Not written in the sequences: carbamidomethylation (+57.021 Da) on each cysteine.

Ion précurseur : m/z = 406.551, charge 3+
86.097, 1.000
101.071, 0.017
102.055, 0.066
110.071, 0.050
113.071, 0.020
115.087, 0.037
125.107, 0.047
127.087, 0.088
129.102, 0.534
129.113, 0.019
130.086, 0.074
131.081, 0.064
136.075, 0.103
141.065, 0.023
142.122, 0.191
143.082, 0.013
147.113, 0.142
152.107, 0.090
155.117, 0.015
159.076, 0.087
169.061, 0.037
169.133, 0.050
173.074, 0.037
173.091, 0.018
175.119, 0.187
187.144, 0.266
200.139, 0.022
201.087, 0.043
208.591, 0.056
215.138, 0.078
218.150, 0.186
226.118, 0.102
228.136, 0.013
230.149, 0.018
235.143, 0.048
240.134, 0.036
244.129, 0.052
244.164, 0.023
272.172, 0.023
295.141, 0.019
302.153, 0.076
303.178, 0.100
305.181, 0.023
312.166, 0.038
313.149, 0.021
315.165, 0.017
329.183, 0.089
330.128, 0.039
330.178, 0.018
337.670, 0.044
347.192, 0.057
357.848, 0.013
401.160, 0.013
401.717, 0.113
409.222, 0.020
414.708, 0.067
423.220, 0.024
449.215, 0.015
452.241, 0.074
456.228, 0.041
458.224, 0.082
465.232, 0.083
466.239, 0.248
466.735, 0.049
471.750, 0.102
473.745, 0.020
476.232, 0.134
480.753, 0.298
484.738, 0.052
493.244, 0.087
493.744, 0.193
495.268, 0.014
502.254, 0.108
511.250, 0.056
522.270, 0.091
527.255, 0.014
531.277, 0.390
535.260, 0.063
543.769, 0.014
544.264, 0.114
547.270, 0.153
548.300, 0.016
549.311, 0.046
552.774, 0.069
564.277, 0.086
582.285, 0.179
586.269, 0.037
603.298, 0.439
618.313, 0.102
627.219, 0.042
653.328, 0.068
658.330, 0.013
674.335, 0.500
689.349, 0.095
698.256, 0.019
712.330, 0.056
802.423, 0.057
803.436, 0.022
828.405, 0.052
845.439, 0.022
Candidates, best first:
1) [Carbamyl]-LTGTKAHYQR [probable]
Theoretical neutral mass: 1216.6313 Da
Cleavages seen: 9 of 9
Measured neutral mass: 1216.631 Da
Peak annotations: 86.097 imm. L/I; 101.071 imm. Q; 110.071 imm. H; 129.102 a1; 129.113 imm. R; 131.081 internal-TG-CO; 136.075 imm. Y; 141.065 internal-TG-H2O; 159.076 internal-TG; 175.119 y1; 200.139 internal-KA; 230.149 a2; 240.134 b2-H2O; 302.153 y4++; 303.178 y2; 315.165 b3; 337.670 y5++; 401.717 y6++; 449.215 y3-NH3; 452.241 y7++; 466.239 y3; 471.750 y8-H2O++; 480.753 y8++; 522.270 b9++; 531.277 y9++; 586.269 y4-NH3; 603.298 y4; 674.335 y5; 802.423 y6

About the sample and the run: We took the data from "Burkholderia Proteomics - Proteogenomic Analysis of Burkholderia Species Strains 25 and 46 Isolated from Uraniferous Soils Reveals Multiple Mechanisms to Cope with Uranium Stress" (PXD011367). The sample originates from Burkholderia sp. H5.7(2011). Recorded for this sample: strain: SRS-46; genome: SAMN08567954; material: cells; treatment: untreated (no uranium); dose: 0 µM uranium; time: 1 day; medium: 4 M medium with 0.04% yeast extract. Digestion enzyme: trypsin. Spectra were acquired on Q Exactive.